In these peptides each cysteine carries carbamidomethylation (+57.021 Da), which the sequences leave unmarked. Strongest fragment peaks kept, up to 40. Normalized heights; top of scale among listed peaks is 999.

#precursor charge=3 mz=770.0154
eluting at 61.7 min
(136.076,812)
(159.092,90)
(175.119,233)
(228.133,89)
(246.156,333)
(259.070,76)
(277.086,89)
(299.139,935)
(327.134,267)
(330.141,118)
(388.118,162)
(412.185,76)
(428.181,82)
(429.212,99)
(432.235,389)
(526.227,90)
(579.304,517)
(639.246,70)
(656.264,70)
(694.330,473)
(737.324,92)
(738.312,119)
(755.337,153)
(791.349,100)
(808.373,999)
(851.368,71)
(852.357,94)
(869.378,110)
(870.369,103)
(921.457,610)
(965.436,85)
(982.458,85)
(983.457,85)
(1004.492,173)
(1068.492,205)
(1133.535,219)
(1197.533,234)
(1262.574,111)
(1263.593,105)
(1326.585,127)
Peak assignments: y6 at 808.373, a2 at 299.139, imm(Y) at 136.076, y7 at 921.457, y4 at 579.304, y5 at 694.330, y3 at 432.235, y2 at 246.156, b2 at 327.134, y9 at 1197.533, y1 at 175.119, y9-64 at 1133.535, y8 at 1068.492, y8-64 at 1004.492, b7 at 755.337, y10 at 1326.585, b7-17 at 738.312, int TGGN at 330.141, y10-64 at 1262.574, b8 at 869.378, y6-17 at 791.349, b8-17 at 852.357, b7-18 at 737.324, imm(W) at 159.092, int NL at 228.133, int EM(ox) at 277.086, b9-17 at 965.436, b9 M+1 at 983.457, b9 at 982.458, b3 at 428.181, b8-18 at 851.368, b6 at 656.264, b6-17 at 639.246
Putative peptide: YYTGGNVNLEEM(ox)LNDFWAR 0.99
Formula: C103H146N26O33S | Error: -1.0 ppm | Explained intensity: 92% | Measured neutral mass: 2307.024 Da

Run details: Sample from Homo sapiens. The peptides result from digestion with trypsin. Fragmentation technique: HCD.